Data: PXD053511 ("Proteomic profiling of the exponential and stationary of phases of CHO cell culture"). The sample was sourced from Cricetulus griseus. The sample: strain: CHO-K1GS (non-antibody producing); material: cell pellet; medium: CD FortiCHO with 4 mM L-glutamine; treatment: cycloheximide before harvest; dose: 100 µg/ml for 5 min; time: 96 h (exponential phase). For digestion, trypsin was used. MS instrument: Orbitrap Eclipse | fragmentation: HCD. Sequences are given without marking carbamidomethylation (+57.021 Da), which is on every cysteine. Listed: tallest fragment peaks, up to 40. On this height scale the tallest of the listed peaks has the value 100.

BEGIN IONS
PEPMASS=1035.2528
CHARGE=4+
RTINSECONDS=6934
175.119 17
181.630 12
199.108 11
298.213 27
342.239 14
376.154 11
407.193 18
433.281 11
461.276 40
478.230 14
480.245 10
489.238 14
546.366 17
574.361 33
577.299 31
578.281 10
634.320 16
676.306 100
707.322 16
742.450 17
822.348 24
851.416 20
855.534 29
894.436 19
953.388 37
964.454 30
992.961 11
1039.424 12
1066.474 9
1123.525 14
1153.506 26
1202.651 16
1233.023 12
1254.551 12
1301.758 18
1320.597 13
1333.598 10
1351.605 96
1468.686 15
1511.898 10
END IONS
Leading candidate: ALLYLPIAPEVEDPEENPYGPPPDAVPTSLMDEGASSEK
Confidence: probable
Chemical formula: C184H281N41O65S; Monoisotopic mass: 4136.9664 Da; Mass error: +3.8 ppm; Explained intensity: 71%; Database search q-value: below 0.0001; Protein: Retinoblastoma-binding protein 5 (Rbbp5, G3HAX2); Protein positions: 398-436; Measured neutral mass: 4136.982 Da
Fragment ions:
m/z 578.281: y6
m/z 707.322: y7
m/z 822.348: y8
m/z 953.388: y9
m/z 1066.474: y10
m/z 1153.506: y11
m/z 1254.551: y12
m/z 1351.605: y13
m/z 676.306: y13^2
m/z 964.454: y19^2
m/z 992.961: y20^2
m/z 298.213: b3
m/z 461.276: b4
m/z 574.361: b5
m/z 855.534: b8
m/z 1333.598: y13-H2O
m/z 433.281: a4
m/z 546.366: a5
m/z 199.108: int(PT)
m/z 407.193: int(PPPD)
m/z 478.230: int(PPPDA)
m/z 480.245: int(PPDAV)
m/z 577.299: int(PPPDAV)